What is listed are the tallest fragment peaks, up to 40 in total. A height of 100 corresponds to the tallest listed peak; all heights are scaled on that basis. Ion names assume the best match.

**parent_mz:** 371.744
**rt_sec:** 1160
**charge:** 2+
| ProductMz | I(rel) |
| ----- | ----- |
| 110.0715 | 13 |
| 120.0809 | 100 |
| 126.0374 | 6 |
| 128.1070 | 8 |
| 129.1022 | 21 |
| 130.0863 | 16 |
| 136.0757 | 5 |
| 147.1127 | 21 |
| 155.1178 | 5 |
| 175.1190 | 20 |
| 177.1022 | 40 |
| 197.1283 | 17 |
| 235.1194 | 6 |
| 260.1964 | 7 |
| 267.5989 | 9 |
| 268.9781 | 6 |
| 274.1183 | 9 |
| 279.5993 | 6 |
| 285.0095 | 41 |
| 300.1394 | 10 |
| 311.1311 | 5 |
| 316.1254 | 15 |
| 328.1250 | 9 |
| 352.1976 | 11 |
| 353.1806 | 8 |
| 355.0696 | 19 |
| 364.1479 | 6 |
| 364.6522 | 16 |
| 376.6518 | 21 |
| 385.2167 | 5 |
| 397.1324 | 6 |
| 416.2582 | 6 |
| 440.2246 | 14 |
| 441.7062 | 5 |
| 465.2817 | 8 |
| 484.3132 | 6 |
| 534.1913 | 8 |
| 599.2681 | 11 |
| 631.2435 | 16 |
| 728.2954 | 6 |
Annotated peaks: -
Possible identities: no confident match

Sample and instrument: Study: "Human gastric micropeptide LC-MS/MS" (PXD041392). Taxon: Homo sapiens. The sample: extract: 3-10 kDa ultrafiltration fraction. Digestion enzyme: trypsin. Fragment spectra were generated by HCD and measured on Orbitrap Fusion Lumos.